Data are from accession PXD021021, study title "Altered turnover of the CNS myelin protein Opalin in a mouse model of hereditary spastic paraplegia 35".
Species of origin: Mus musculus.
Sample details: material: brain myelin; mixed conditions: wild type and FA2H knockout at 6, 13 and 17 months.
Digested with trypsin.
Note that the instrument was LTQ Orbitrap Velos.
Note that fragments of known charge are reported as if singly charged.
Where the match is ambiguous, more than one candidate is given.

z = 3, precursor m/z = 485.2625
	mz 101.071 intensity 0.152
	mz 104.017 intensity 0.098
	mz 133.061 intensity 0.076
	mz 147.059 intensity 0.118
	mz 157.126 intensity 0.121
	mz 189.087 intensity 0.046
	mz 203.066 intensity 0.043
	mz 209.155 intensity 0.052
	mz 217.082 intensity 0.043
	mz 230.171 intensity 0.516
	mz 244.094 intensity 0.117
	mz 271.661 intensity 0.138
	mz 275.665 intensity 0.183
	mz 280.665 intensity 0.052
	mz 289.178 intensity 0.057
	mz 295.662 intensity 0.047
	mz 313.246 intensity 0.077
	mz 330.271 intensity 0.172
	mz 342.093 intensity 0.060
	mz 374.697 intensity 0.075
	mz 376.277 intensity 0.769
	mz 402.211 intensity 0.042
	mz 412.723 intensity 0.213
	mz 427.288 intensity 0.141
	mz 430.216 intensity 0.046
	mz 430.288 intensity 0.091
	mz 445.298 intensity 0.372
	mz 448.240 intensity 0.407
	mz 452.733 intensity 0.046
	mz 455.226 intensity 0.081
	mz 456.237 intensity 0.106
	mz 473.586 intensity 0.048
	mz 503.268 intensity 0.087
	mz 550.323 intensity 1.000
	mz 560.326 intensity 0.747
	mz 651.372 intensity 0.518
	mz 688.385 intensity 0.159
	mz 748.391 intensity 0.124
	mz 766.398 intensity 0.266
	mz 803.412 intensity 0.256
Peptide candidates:
  K[TMT6plex]SDQDTC[Propionamide]K[TMT6plex]: 85%
Chemical formula: C54[13C]8H106N14[15N]2O21S
Error: +0.6 ppm
Share of listed intensity explained: 77%
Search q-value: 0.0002
Organism: Mus musculus
Measured neutral mass: 1452.766 Da
Order not shown by the fragments: K1-S2
Interpreted peaks: 376.28: y1, 550.32: y2, 275.67: y2²⁺, 651.37: y3, 766.40: y4, 445.30: b2, 560.33: b3, 280.67: b3²⁺, 688.39: b4, 803.41: b5, 402.21: b5²⁺, 452.73: b6²⁺, 748.39: y4-H2O, 374.70: y4-H2O²⁺, 427.29: b2-H2O, 271.66: b3-H2O²⁺, 330.27: a1, 189.09: int. DT-CO, 203.07: int. SD, 217.08: int. DT, 244.09: int. DQ, 101.07: immonium Q, 230.17: cleaved tag